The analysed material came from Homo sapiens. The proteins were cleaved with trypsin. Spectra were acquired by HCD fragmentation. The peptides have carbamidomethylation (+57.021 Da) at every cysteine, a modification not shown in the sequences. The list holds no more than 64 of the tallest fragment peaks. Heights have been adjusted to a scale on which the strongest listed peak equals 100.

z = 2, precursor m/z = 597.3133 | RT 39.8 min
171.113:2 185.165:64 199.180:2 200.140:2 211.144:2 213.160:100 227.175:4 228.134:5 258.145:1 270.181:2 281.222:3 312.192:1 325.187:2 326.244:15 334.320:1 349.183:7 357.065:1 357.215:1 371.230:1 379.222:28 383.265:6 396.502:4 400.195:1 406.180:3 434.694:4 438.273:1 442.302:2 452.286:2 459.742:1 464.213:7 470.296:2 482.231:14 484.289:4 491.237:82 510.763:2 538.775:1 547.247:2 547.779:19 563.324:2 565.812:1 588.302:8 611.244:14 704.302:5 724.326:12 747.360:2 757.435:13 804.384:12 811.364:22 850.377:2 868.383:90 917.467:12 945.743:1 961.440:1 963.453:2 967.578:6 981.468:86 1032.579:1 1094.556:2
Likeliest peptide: VLLGSLM[Oxidation]DSSR, probability 99%
Modified residues: oxidation on M7; Calculated mass: 1192.6122 Da; Precursor error: -0.1 ppm; Intensity explained: 87%; Precursor neutral mass: 1192.612 Da; Order taken from the database: S9-R11
Fragment matches: b_2 = 213.160 | y_8 = 868.383 | y_9 = 981.468 | y_9++ = 491.237 | a_2 = 185.165 | y_7 = 811.364 | y_10++ = 547.779 | b_3 = 326.244 | y_9-H2O++ = 482.231 | y_5 = 611.244 | y_8-CH4SO = 804.384 | y_6 = 724.326 | y_9-CH4SO = 917.467 | precursor-H2O++ = 588.302 | y_4 = 464.213 | y_3 = 349.183 | b_4 = 383.265 | y_8++ = 434.694 | int(LL) = 227.175 | y_7++ = 406.180 | y_9-H2O = 963.453 | int(LG) = 171.113 | y_10 = 1094.556 | y_8-H2O = 850.377 | b_5 = 470.296 | b_5-H2O = 452.286 | y_5-CH4SO = 547.247 | y_7-CH4SO = 747.360 | int(LL-CO) = 199.180 | a_5 = 442.302 | int(LGS) = 258.145 | int(LLGS) = 371.230 | y_10-H2O++ = 538.775